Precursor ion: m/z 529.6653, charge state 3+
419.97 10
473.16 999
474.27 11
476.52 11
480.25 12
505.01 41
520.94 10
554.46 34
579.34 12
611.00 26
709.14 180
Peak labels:
473.16,y(2)
554.46,y(8) 2+
611.00,y(9) 2+
709.14,y(11) 2+
579.34,b(6)
474.27,y(2) iso1
Peptide: GIPVLVGLLDHPK[TMT6plex]
Estimated confidence: 0.99
Modified residues: a TMT 6/10/11-plex tag on K13
Precursor error: -1.1 ppm
Share of listed intensity explained: 94%
Source protein: Catenin delta-1 (CTNND1, O60716)
Protein's organism: Homo sapiens
Order taken from the database: G1-I2, P3-V4, G7-H11, P12-K13

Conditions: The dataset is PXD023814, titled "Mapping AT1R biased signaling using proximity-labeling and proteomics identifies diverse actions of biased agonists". Biological source: Homo sapiens. Sample details: material: cells (streptavidin-enriched proximity-labeled proteins); genotype: doxycycline-inducible AT1R-APEX overexpression; extract: biotin-streptavidin enrichment; method: TMT multiplexed labeling, Orbitrap. Protease for the digest: trypsin. Peptides were fragmented with CID. MS2 resolution: low (0.5 m/z tolerance).